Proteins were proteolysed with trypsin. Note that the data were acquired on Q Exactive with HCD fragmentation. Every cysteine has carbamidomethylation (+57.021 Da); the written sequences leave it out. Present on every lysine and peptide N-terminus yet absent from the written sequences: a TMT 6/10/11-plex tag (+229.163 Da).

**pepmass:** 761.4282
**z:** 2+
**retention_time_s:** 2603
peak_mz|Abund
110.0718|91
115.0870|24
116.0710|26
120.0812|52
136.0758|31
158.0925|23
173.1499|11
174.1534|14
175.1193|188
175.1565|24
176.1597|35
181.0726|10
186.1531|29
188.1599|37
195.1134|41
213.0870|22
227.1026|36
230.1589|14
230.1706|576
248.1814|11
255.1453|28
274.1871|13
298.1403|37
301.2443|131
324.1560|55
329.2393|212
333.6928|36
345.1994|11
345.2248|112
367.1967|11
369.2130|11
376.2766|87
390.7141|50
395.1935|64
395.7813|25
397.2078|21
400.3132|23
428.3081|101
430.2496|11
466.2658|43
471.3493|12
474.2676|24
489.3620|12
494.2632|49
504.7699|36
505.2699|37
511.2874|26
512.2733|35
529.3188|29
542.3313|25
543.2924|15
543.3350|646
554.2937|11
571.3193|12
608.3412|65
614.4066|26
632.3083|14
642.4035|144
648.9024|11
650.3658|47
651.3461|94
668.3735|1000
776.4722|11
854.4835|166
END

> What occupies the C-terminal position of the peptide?
Arginine, written R.

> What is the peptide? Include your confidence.
VVDVPDPPEAVR
Match probability: 0.99

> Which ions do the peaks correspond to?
{"175.1193": "y1", "274.1871": "y2", "345.2248": "y3", "474.2676": "y4", "571.3193": "y5", "668.3735": "y6", "329.2393": "b1", "428.3081": "b2", "543.3350": "b3", "642.4035": "b4", "854.4835": "b6", "158.0925": "y1-NH3", "554.2937": "y5-NH3", "650.3658": "y6-H2O", "651.3461": "y6-NH3", "301.2443": "a1", "400.3132": "a2", "614.4066": "a4", "195.1134": "internal PP", "213.0870": "internal PD", "227.1026": "internal PE", "298.1403": "internal PEA", "324.1560": "internal PPE", "395.1935": "internal PPEA", "397.2078": "internal PEAV", "494.2632": "internal PPEAV", "230.1706": "cleaved tag"}

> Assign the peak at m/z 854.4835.
The peak at m/z 854.4835 is the ion b6, which here means the first 6 residues (VVDVPD), charge 1+.

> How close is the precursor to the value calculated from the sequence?
The mass error is +1.1 ppm, as the calculated m/z is 761.4274.